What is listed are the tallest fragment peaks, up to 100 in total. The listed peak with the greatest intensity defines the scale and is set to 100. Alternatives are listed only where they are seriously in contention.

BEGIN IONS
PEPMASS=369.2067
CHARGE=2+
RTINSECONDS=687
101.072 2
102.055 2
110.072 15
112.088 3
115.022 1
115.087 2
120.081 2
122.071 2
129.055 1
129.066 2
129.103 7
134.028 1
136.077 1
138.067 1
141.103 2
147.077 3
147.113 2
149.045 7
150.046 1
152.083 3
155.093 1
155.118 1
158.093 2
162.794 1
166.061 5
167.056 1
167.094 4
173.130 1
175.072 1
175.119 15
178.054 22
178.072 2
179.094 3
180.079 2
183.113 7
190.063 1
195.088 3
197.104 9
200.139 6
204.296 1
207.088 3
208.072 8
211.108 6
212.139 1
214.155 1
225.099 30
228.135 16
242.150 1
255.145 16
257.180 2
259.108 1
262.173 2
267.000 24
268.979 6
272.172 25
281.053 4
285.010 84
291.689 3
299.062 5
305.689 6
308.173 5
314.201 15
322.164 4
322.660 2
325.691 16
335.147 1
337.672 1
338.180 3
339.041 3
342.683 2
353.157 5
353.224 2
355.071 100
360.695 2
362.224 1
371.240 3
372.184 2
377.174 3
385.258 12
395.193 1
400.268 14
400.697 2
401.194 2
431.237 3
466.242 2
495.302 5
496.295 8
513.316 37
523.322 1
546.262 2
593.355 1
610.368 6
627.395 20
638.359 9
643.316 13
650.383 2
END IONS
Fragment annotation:
mz,ion
513.316,y5
225.099,b2
272.172,y2
255.145,y2-NH3
325.691,y6 2+
110.072,imm(H)
175.119,y1
385.258,y3
197.104,a2
353.157,b4
207.088,b2-H2O
112.088,imm(R-NH3)
158.093,y1-NH3
360.695,prec-NH3 2+
466.242,b5
242.150,internal GAI
335.147,b4-H2O
Ranking:
1. SHGAIPR (prob. 95%)
Modified residues: none | Calculated mass: 736.3980 Da | Precursor mass error: +1.1 ppm | Matched intensity: 27% | Backbone bonds with an ion: 5 of 6 | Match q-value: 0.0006 | Source protein: Atos homolog protein A (ATOSA, Q32MH5) | Position in protein: 166-172 | Species: Homo sapiens | Peptide ends: one end was not made by the enzyme

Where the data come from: Sample organism: Homo sapiens. Conditions of this sample: strain: HEK293; material: cells; genotype: BAG3-FLAG + empty Myc vector; extract: anti-FLAG immunoprecipitate, BAG3 gel band, trypsin digest. Proteolysis: trypsin. Fragmentation: HCD; instrument: Q Exactive.